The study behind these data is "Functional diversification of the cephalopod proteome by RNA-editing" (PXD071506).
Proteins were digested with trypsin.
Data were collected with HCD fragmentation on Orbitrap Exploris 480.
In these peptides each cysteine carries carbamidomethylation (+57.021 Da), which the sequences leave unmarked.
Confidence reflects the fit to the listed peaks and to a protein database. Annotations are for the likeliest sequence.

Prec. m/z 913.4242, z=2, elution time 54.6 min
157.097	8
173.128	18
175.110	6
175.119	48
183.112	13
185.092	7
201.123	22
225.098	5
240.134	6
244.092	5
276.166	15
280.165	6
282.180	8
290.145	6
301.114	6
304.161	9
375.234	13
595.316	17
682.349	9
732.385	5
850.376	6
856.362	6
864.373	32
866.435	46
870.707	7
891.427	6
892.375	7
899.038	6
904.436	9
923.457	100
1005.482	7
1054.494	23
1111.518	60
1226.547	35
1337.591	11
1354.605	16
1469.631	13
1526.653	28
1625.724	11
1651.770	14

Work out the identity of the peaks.
- y1 +R, 175.119
- y2 +T, 276.166
- y3 +V, 375.234
- y5 +GY, 595.316
- y6 +S, 682.349
- y8 +PS, 866.435
- y9 +G, 923.457
- y10 +M, 1054.494
- y11 +G, 1111.518
- y12 +N(deam), 1226.547
- y13 +Q, 1354.605
- y14 +D, 1469.631
- y15 +G, 1526.653
- y16 +V, 1625.724
- b2 +VT, 201.123
- b2-H2O, 183.112
- b3-H2O, 282.180
- a2, 173.128
- internal VG, 157.097
- internal PS, 185.092
- internal DQ, 244.092
- internal GDQ, 301.114

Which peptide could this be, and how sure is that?
VTVGDQN(deam)GMGPSSGYVTR
Reliability: high
Could also be: -

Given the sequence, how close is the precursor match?
Calc. m/z 913.4229, error +1.4 ppm.